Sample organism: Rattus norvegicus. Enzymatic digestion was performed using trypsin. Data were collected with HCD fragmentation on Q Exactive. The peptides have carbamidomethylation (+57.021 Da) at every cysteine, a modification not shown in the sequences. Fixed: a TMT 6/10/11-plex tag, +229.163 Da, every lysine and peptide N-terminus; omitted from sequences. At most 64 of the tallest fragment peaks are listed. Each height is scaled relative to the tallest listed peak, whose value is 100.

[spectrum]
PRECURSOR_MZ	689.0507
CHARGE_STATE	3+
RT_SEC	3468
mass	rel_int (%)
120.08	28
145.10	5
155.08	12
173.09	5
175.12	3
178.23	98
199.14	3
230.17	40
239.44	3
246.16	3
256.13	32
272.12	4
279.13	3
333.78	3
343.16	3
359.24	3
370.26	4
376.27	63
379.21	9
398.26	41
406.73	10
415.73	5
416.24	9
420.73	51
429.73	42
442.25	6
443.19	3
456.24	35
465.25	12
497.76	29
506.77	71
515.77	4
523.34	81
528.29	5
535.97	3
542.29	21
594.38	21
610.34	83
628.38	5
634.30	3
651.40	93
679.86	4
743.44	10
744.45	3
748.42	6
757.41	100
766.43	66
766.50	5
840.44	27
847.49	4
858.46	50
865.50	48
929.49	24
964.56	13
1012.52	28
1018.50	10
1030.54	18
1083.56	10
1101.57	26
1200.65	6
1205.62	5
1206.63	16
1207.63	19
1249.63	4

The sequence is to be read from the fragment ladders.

Precursor (3+) at m/z 689.0507: neutral mass 2064.130 Da.

The y series goes from the C-terminus, and its starting value is water plus a proton (19.018):
y1 376.27: +357.25 = K(+229.16)
y2 523.34: +147.07 = F
y3 594.38: +71.04 = A
y4 651.40: +57.02 = G
y5 766.43: +115.03 = D
y6 865.50: +99.07 = V
y7 964.56: +99.06 = V
Delta mass, final y ion to intact peptide (MH+): 1100.58 = unidentified residues

From a start of one proton (1.007), the b ions read from the N-terminal end:
b2 398.26: +397.25 = possibly A + P, after taking off the terminal +229.16 (order not shown)
b4 610.34: +212.08 = possibly D + P (order not shown)
b5 757.41: +147.07 = F
b6 858.46: +101.05 = T
b7 929.49: +71.03 = A
b8 1030.54: +101.05 = T
b9 1101.57: +71.03 = A
b10 1200.65: +99.08 = V

From these steps alone: <gap 397.25><gap 212.08>FTATAVVDGAFK.

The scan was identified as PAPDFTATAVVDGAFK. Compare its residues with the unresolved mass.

[+229.1629]-PA weighs 397.253, for the gap of 397.25.
PD weighs 212.080, for the gap of 212.08.
Total: 2064.130 Da calculated, 2064.130 Da from the precursor.

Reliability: very strong, 99%
Ions assigned: 376.27 = y1+, 523.34 = y2+, 594.38 = y3+, 651.40 = y4+, 766.43 = y5+, 865.50 = y6+, 964.56 = y7+, 398.26 = b2+, 610.34 = b4+, 757.41 = b5+, 858.46 = b6+, 929.49 = b7+, 1030.54 = b8+, 1101.57 = b9+, 1200.65 = b10+, 748.42 = y5-H2O+, 847.49 = y6-H2O+, 840.44 = b6-H2O+, 1012.52 = b8-H2O+, 1083.56 = b9-H2O+, 370.26 = a2+, 145.10 = int(TA-CO), 155.08 = int(TA-H2O), 173.09 = int(TA), 199.14 = int(VV), 272.12 = int(VDG), 343.16 = int(VDGA), 120.08 = immonium F, 230.17 = cleaved tag